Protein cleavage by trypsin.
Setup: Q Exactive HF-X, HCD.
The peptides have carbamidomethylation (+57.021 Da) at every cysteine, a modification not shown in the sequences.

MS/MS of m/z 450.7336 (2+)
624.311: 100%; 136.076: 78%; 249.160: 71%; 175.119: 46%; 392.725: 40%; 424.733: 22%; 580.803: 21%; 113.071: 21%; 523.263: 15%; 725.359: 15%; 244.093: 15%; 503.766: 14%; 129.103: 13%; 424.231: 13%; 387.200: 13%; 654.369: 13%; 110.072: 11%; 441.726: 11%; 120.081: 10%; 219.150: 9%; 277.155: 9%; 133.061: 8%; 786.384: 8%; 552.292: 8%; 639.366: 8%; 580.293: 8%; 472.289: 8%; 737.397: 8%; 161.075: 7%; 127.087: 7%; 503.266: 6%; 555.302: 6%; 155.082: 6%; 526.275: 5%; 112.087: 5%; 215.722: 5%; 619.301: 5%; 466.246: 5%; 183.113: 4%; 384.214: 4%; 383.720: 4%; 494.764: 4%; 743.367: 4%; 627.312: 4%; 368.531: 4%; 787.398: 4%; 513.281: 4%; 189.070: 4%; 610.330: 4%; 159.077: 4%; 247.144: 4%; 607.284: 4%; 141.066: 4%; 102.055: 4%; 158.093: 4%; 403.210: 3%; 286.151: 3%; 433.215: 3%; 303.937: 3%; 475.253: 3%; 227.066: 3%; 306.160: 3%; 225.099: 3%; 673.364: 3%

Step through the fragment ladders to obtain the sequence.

The neutral mass is 899.453 Da for the 2+ precursor at m/z 450.7336.

y series, C-terminal end first, starting from the mass of water plus a proton (19.018):
y1 175.119: +156.101 = R
y3 466.246: +291.127 = a gap that could be Q + Y
y4 523.263: +57.017 = G
y5 624.311: +101.048 = T
y6 737.397: +113.086 = L/I
What is left from the last y ion to MH+: 163.06 = Y

These steps get as far as YLTG[gap 291.127]R, leaving the gaps open. L is written for L/I.

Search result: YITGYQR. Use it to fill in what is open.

291.127 = YQ (calculated 291.122)
Its calculated mass is 899.450 Da, and the precursor gives 899.453.

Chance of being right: 99%
Fragment matches:
624.311 y5
136.076 imm Y
249.160 a2
175.119 y1
523.263 y4
441.726 prec-H2O^2
277.155 b2
737.397 y6
112.087 imm R-NH3
466.246 y3
159.077 int TG
607.284 y5-NH3
141.066 int TG-H2O
158.093 y1-NH3
286.151 y2-NH3